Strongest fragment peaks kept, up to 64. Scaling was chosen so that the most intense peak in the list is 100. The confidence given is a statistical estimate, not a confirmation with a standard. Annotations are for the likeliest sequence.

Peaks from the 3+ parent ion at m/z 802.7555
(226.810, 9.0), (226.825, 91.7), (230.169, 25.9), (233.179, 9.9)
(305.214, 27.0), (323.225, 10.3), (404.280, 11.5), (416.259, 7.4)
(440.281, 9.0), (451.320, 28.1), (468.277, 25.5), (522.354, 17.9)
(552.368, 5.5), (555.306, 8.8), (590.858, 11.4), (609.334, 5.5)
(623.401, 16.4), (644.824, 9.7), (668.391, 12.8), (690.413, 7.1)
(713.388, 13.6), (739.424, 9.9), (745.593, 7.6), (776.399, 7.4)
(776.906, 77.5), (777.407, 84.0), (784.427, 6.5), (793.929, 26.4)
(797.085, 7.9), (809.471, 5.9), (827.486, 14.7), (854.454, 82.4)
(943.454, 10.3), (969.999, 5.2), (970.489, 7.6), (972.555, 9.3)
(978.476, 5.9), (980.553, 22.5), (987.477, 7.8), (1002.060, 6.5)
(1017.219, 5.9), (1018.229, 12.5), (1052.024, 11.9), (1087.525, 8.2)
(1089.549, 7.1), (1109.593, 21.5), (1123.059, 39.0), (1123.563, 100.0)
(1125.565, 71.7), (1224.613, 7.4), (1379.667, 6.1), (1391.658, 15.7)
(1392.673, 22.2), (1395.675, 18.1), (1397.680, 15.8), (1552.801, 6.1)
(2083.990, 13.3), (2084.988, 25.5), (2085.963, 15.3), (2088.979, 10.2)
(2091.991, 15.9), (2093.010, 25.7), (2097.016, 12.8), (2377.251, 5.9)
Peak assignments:
ion	m/z
y1 +K(tmtpro)	451.320
y2 +A	522.354
y3 +T	623.401
y5 +GF	827.486
y10	1552.801
y10^2	776.906
y14^2	969.999
b1 +(tmtpro)-Y	468.277
b2 +S	555.306
b3 +L	668.391
b4 +A	739.424
b5 +D	854.454
b8^2 +YRD	644.824
b14^2	978.476
y5-H2O	809.471
y6-H2O	972.555
a1	440.281
parent-NH3^3	797.085
cleaved tag	305.214
y10^2+i	777.407
Sequences that fit:
1) (tmtpro)-YSLADYRDQYGFTAK(tmtpro): near certain
Modified residues: a TMTpro tag on the N-terminus and a TMTpro tag on K15
Calculated monoisotopic mass: 2405.2513 Da
Error: -2.7 ppm
Source protein: Aspartate carbamoyltransferase (pyrB, Q6MPJ8)
Taxon: Bdellovibrio bacteriovorus
Precursor neutral mass: 2405.245 Da
Order not fixed by the main ion series: Y6-D8, Q9-Y10, G11-F12

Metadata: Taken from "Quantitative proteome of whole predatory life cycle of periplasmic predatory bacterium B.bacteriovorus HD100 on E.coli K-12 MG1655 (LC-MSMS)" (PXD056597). The biological source of the sample is Bdellovibrio bacteriovorus HD100. Conditions of this sample: strain: HD100 and K-12 MG1655; material: cell pellet; genotype: wild type; medium: Ca/HEPES buffer. The protein sample was treated with trypsin for digestion. Acquisition was done on Orbitrap Fusion Lumos.